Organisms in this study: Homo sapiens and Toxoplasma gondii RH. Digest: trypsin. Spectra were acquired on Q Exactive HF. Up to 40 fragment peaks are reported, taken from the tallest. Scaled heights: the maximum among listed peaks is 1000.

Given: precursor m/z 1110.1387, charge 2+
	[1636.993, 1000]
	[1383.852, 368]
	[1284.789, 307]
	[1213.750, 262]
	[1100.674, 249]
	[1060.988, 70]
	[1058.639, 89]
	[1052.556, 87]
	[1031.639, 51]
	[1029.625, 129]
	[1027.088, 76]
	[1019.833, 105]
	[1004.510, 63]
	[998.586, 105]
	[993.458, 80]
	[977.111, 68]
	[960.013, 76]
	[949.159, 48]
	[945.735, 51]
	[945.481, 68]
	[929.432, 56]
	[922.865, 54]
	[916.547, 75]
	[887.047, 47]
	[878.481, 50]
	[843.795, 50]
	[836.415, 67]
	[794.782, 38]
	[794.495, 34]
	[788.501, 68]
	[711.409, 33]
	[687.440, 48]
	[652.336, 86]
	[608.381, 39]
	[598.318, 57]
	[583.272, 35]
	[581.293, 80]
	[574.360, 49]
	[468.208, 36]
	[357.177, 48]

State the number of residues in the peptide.
Residues: 21.

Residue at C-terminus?
It is lysine (K).

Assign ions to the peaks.
574.360 y5, 687.440 y6, 916.547 y8, 1029.625 y9, 1100.674 y10, 1213.750 y11, 1284.789 y12, 1383.852 y13, 1636.993 y16, 357.177 b3, 583.272 b5, 836.415 b8

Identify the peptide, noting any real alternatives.
LQDPEPGVVALALQTLSVQLK
Match confidence: 0.99
Competing matches: -

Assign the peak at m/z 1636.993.
m/z 1636.993 = y16; the last 16 residues (PGVVALALQTLSVQLK), charge 1+.

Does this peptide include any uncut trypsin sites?
No missed sites.

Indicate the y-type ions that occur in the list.
y5, y6, y8, y9, y10, y11, y12, y13 and y16.

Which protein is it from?
26S proteasome non-ATPase regulatory subunit 2,putative (BN1205_098465, A0A0F7V529, Toxoplasma gondii), residues 59 to 79; it is shared, with other genes numbering 1.